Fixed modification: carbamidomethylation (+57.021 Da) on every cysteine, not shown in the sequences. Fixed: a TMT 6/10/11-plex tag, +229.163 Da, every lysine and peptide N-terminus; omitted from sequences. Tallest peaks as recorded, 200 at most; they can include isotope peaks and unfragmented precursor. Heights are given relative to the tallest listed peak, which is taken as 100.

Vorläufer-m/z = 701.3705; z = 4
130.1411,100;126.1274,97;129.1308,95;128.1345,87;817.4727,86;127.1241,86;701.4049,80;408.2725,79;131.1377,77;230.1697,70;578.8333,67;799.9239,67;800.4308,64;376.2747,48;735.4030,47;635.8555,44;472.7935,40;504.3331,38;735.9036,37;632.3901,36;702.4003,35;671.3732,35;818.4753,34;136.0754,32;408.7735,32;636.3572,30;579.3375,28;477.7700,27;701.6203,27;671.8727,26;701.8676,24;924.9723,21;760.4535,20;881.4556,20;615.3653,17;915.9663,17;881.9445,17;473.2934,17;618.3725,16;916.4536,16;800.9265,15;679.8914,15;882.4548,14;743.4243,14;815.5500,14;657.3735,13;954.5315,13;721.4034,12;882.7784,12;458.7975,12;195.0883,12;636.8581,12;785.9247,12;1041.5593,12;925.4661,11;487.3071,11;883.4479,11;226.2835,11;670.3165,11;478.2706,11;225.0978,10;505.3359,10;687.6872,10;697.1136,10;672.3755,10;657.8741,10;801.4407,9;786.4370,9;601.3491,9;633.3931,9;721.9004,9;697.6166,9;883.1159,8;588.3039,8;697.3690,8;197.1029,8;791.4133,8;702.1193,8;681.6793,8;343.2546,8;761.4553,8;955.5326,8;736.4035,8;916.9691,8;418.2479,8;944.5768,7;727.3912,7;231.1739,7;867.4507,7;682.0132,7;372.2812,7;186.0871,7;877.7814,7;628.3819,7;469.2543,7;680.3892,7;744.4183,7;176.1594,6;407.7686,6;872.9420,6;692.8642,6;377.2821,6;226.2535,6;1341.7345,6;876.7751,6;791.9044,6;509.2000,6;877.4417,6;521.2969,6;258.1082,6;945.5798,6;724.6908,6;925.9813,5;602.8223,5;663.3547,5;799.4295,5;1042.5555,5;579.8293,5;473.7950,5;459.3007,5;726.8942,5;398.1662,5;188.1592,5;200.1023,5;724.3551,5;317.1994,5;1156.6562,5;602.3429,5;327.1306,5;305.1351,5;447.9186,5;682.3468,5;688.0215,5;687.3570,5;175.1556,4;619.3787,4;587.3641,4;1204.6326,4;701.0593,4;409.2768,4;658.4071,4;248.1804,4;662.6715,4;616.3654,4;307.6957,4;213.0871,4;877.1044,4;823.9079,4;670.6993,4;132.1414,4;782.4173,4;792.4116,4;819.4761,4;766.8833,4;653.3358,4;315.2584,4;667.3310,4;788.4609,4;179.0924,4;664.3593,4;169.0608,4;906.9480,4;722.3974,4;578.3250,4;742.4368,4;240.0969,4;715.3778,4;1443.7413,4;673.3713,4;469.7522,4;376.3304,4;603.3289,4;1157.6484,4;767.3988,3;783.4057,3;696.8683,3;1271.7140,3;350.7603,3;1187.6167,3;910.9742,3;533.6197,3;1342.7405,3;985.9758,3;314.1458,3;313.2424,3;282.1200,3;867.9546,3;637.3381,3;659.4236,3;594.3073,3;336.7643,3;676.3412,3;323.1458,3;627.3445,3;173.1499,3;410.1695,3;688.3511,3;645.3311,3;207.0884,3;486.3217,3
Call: IKDEPDNAQEYSHGQQQK 99%
Mods: only the fixed ones
Chemical formula: C112[13C]12H195N30[15N]3O40
Theoretical neutral mass: 2801.4553 Da
Precursor error: -0.8 ppm
Intensity explained: 74%
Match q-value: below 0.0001
Protein's organism: Homo sapiens
Measured neutral mass: 2801.453 Da
Peaks accounted for: reporter ion at 130.1411, reporter ion at 126.1274, reporter ion at 129.1308, reporter ion at 128.1345, y5 at 817.4727, reporter ion at 127.1241, b3 2+ at 408.2725, reporter ion at 131.1377, tag ion at 230.1697, b6 2+ at 578.8333, b10 2+ at 799.9239, b10 2+ M+1 at 800.4308, y1 at 376.2747, b9 2+ at 735.4030, b7 2+ at 635.8555, b4 2+ at 472.7935, y2 at 504.3331, b9 2+ M+1 at 735.9036, y3 at 632.3901, b8 2+ at 671.3732, y5 M+1 at 818.4753, Y immonium at 136.0754, b3 2+ M+1 at 408.7735, b7 2+ M+1 at 636.3572, b6 2+ M+1 at 579.3375, y6 2+ at 477.7700, b8 2+ M+1 at 671.8727, b12 2+ at 924.9723, y4 at 760.4535, b11 2+ at 881.4556, y3-NH3 at 615.3653, b12-H2O 2+ at 915.9663, internal-KD at 473.2934, b12-NH3 2+ at 916.4536, b10 2+ M+2 at 800.9265, y4-NH3 at 743.4243, b3 at 815.5500, y6 at 954.5315, internal-HG at 195.0883, b7 2+ M+2 at 636.8581, y7 at 1041.5593, b12 2+ M+1 at 925.4661, y2-NH3 at 487.3071, y6 2+ M+1 at 478.2706, internal-SH at 225.0978, y2 M+1 at 505.3359, parent-NH3 4+ at 697.1136, b8 2+ M+2 at 672.3755, y3 M+1 at 633.3931, parent-NH3 4+ M+2 at 697.6166, parent-NH3 4+ M+1 at 697.3690, internal-SH-CO at 197.1029, b10-NH3 2+ at 791.4133, b14 3+ at 681.6793, b1 at 343.2546, y4 M+1 at 761.4553, y6 M+1 at 955.5326, b9 2+ M+2 at 736.4035, b4 at 944.5768, b9-NH3 2+ M+1 at 727.3912, tag ion M+1 at 231.1739, b14 3+ M+1 at 682.0132, internal-NA at 186.0871, y6-NH3 2+ at 469.2543, b11-NH3 2+ at 872.9420, y1 M+1 at 377.2821, b8 at 1341.7345, internal-QE at 258.1082, b4 M+1 at 945.5798, b15 3+ M+1 at 724.6908, y8 2+ at 602.8223, y7 M+1 at 1042.5555, b9-NH3 2+ at 726.8942, internal-PDNA at 398.1662, internal-AQ at 200.1023, b15 3+ at 724.3551, b6 at 1156.6562, internal-PDN at 327.1306, b14 3+ M+2 at 682.3468, y8 at 1204.6326, b3 2+ M+2 at 409.2768, b13 3+ at 662.6715, y3-NH3 M+1 at 616.3654, internal-PD at 213.0871, y12 2+ at 823.9079, reporter ion M+1 at 132.1414, y5 M+2 at 819.4761, y11 2+ at 766.8833, a1 at 315.2584, y9 2+ at 667.3310, y4-H2O at 742.4368, internal-QE-H2O at 240.0969, y6-NH3 2+ M+1 at 469.7522, y8 2+ M+1 at 603.3289, parent-H2O 4+ at 696.8683, b2 2+ at 350.7603, b8 M+1 at 1342.7405, internal-NAQ at 314.1458, internal-SHG at 282.1200, y8-NH3 2+ at 594.3073, internal-HGQ at 323.1458, b7-NH3 2+ at 627.3445, internal-SH-H2O at 207.0884, y2-H2O at 486.3217

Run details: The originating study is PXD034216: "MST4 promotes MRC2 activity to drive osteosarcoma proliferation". Species: Homo sapiens. Digestion of the proteins employed trypsin. Fragmentation was carried out by HCD, with Orbitrap Fusion as the instrument.